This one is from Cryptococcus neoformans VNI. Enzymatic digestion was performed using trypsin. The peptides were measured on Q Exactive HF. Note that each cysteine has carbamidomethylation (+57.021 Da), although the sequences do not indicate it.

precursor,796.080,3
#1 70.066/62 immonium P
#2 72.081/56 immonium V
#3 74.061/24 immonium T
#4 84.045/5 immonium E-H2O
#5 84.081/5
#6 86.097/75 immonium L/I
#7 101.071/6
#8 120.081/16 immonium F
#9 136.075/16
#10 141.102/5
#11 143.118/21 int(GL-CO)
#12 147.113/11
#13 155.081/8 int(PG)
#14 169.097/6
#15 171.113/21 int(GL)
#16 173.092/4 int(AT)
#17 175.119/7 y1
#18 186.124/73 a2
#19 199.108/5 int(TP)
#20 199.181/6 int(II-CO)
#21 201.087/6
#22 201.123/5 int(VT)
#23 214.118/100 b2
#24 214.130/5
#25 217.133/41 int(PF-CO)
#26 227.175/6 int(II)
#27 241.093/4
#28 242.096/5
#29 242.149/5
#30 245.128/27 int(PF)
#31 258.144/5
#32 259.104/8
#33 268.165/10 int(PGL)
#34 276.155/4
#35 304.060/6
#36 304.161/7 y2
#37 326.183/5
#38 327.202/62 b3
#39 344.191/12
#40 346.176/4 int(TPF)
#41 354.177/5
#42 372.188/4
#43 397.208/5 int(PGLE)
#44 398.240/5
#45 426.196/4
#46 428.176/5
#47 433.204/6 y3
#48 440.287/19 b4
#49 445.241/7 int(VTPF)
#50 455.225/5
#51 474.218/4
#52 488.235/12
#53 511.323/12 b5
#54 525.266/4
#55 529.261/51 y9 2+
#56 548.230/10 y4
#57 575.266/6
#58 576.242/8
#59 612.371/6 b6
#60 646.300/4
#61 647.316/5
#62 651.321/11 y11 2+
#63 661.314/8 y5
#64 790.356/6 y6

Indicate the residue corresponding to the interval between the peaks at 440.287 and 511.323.
A gap of 71.036 fits alanine (A), residue mass 71.037.

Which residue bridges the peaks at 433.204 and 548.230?
The spacing of 115.026 matches aspartate (D), whose residue mass is 115.027.

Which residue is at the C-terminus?
R, that is, arginine.

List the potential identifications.
NVIIATGSEVTPFPGLEIDEER [0.99]

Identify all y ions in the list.
y1, y2, y3, y4, y5, y6, y9 and y11.

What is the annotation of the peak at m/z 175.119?
You are looking at y1 at m/z 175.119, which corresponds to the last residue (R), charge 1+.